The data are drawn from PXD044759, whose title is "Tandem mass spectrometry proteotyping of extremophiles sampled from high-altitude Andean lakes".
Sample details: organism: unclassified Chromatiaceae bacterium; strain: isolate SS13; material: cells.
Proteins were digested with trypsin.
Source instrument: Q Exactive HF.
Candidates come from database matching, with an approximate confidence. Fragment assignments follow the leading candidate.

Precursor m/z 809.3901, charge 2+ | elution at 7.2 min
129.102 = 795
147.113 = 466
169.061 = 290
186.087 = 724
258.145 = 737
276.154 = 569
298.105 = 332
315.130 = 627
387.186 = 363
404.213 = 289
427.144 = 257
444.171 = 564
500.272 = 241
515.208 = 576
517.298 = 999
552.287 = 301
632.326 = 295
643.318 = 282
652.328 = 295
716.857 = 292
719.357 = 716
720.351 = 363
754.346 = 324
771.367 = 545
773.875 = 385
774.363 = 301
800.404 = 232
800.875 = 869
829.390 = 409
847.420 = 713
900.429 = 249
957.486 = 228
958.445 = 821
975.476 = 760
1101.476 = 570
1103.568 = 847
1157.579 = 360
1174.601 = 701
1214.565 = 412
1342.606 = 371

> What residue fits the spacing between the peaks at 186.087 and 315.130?
The gap equals 129.043 and corresponds to glutamate (E), which has a residue mass of 129.043.

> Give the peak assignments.
- y1-H2O, 129.102
- y1, 147.113
- b2-NH3, 169.061
- b2, 186.087
- y2-H2O, 258.145
- y2, 276.154
- b3-NH3, 298.105
- b3, 315.130
- y3-NH3, 387.186
- y3, 404.213
- b4-NH3, 427.144
- b4, 444.171
- y4-NH3, 500.272
- b5, 515.208
- y4, 517.298
- y9²⁺, 552.287
- y5, 632.326
- y11-H2O²⁺, 643.318
- y11²⁺, 652.328
- y12²⁺, 716.857
- y6, 719.357
- b7-NH3, 754.346
- b7, 771.367
- y13²⁺, 773.875
- precursor-NH3²⁺, 800.875
- y7, 847.420
- y8-NH3, 958.445
- y8, 975.476
- b10, 1101.476
- y9, 1103.568
- y10-NH3, 1157.579
- y10, 1174.601
- b11, 1214.565
- b12, 1342.606

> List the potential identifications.
1. ANEEAKQQSDLQEK, probability 99%

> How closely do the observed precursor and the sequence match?
Calc. m/z 809.3894, error +0.9 ppm.